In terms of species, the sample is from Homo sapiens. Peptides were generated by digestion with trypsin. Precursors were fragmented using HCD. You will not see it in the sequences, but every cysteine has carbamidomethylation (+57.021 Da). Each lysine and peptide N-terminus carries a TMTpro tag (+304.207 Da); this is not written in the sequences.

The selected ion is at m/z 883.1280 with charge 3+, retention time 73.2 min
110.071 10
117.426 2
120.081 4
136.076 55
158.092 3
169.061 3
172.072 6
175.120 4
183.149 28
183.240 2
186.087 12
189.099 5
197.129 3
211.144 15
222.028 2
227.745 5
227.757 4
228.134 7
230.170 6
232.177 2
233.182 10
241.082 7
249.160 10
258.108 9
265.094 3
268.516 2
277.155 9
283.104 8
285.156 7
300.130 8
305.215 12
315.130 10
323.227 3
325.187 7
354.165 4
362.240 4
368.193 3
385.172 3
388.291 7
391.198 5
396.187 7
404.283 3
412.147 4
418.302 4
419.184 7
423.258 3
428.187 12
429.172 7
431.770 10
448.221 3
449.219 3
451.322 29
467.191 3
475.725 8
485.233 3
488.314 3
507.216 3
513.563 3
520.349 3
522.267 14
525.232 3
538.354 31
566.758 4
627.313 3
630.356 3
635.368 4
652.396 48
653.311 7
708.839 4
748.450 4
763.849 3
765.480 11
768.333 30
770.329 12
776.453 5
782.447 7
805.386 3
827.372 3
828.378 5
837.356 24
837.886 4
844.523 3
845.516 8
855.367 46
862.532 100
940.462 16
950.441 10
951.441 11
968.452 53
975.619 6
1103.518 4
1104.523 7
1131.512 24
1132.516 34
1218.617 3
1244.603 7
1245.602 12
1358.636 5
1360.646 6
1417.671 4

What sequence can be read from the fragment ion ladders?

The precursor at m/z 883.1280 with charge 3+ has a neutral mass of 2646.362 Da.

y series (read from the C-terminus; start 19.018, water plus a proton):
y1 451.322: +432.304 = K(+304.21)
y2 538.354: +87.032 = S
y3 652.396: +114.042 = N
y4 765.480: +113.084 = L/I
y5 862.532: +97.052 = P
y6 975.619: +113.087 = L/I
Whole peptide (MH+) minus the last y ion: 1671.75 = residues left unassigned

b ions: N-terminus first, starting mass one proton (1.007):
b1 362.240: +361.233 = G with the terminal +304.21
b2 522.267: +160.027 = C(+57.02)
b3 653.311: +131.044 = M
b4 768.333: +115.022 = D
b5 855.367: +87.034 = S
b6 968.452: +113.085 = L/I
b7 1131.512: +163.060 = Y
b8 1244.603: +113.091 = L/I
b9 1358.636: +114.033 = N

Across the two ladders, b 1358.636 to the complement of y 975.619: 314.12 = a gap that may be Q + W (this step gives no order)

These steps get as far as GCMDSLYLN[314.12 Da]LPLNSK, leaving the gaps open. Leu and Ile weigh the same, so both are written L.

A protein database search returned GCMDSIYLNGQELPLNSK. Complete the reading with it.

314.12 = GQE (calculated 314.123)
The whole peptide comes to 2646.364 Da, against 2646.362 measured.

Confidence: very high, 99%
Fragment matches:
451.322,y1
538.354,y2
652.396,y3
765.480,y4
862.532,y5
431.770,y5^2
975.619,y6
488.314,y6^2
362.240,b1
522.267,b2
653.311,b3
768.333,b4
855.367,b5
968.452,b6
1131.512,b7
1244.603,b8
1358.636,b9
635.368,y3-17
748.450,y4-17
844.523,y5-18
423.258,y5-17^2
837.356,b5-18
950.441,b6-18
827.372,a5
940.462,a6
1103.518,a7
158.092,int. GQ-28
172.072,int. NG
183.149,int. LP-28
186.087,int. GQ
211.144,int. LP
228.134,int. LN
249.160,int. IY-28
258.108,int. QE
277.155,int. IY
285.156,int. LNG
300.130,int. NGQ
315.130,int. GQE
325.187,int. PLN
391.198,int. YLN
429.172,int. NGQE
448.221,int. YLNG
136.076,immonium Y
305.215,intact tag
951.441,b6-18 isotope